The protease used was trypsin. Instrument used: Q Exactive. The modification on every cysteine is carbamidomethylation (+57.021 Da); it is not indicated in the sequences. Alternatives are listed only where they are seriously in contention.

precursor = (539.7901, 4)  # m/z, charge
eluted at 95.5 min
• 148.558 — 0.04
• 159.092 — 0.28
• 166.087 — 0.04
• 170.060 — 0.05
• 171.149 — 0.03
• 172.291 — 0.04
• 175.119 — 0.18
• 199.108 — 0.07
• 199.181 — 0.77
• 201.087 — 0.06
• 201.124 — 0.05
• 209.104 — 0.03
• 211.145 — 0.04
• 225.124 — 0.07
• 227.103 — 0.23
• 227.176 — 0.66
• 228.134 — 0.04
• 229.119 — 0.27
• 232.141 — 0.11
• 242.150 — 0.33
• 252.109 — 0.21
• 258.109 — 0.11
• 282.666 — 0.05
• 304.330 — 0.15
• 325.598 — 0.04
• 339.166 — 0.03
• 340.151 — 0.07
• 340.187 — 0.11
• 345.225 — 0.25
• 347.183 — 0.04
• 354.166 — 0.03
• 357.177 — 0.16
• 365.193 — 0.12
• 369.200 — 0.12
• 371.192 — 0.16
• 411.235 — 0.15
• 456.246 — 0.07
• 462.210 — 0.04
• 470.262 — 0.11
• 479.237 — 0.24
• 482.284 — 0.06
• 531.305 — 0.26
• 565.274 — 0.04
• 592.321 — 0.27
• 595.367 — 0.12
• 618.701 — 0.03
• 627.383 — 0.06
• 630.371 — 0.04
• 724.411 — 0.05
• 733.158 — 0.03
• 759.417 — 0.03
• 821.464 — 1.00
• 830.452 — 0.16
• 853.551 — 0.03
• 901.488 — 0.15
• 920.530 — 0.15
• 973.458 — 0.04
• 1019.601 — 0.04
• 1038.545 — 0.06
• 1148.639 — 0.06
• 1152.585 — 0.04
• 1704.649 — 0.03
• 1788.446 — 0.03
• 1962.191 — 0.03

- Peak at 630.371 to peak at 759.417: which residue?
  Gap of 129.046 observed, consistent with residue mass 129.043 for glutamate (E).

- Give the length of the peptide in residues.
  19 amino acid residues.

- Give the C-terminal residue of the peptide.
  R (arginine).

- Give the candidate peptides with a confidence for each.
  LNHNIVEAINHAAEVWGIR 99%

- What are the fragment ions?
  Imm-W	159.092
y1	175.119
b2	228.134
y3	345.225
b3-H2O	347.183
b3	365.193
int. AAEV	371.192
int. NIVE	456.246
b4-NH3	462.210
b4	479.237
y4	531.305
b5	592.321
y5	630.371
y6	759.417
y7	830.452
y8	901.488
y9	1038.545
y10	1152.585

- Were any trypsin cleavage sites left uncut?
  No missed sites.

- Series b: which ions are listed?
  b2, b3, b4 and b5.